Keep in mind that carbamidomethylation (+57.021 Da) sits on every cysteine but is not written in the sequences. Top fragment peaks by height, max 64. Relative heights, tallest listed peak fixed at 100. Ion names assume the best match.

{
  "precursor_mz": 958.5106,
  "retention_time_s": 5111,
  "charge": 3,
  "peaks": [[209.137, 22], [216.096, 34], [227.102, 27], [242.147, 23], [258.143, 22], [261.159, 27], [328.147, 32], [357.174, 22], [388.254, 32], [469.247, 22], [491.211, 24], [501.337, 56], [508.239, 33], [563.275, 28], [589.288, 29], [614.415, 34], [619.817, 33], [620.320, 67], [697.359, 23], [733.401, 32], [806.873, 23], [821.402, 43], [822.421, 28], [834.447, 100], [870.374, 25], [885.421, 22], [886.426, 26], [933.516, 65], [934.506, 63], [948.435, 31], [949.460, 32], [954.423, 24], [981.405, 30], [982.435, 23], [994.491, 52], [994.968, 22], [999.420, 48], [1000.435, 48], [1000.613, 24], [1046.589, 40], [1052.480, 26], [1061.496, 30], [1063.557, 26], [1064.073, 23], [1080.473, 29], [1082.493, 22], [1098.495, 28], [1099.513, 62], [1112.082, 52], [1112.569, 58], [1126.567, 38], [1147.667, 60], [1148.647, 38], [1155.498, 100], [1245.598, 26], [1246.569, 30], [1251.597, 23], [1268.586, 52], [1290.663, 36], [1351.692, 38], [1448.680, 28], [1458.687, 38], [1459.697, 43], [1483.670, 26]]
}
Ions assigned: 388.254 -> y3, 501.337 -> y4, 614.415 -> y5, 1147.667 -> y10, 994.968 -> b19++, 258.143 -> y2-NH3, 1082.493 -> b11-H2O, 209.137 -> a2
Best match: HVGTE[Methyl]GSM[Oxidation]ATVGLSQQLFDSALLLLQK
Certainty: long shot
Neutral mass: 2872.510 Da

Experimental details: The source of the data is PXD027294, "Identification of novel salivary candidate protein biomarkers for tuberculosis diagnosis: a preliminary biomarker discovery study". The material is from Homo sapiens. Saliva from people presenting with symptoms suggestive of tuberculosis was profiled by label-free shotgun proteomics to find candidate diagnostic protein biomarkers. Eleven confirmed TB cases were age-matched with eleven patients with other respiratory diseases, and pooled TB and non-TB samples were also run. Sample details: material: saliva. Proteolytic enzyme: trypsin. The peptide ions were fragmented by HCD; the mass spectrometer was Q Exactive.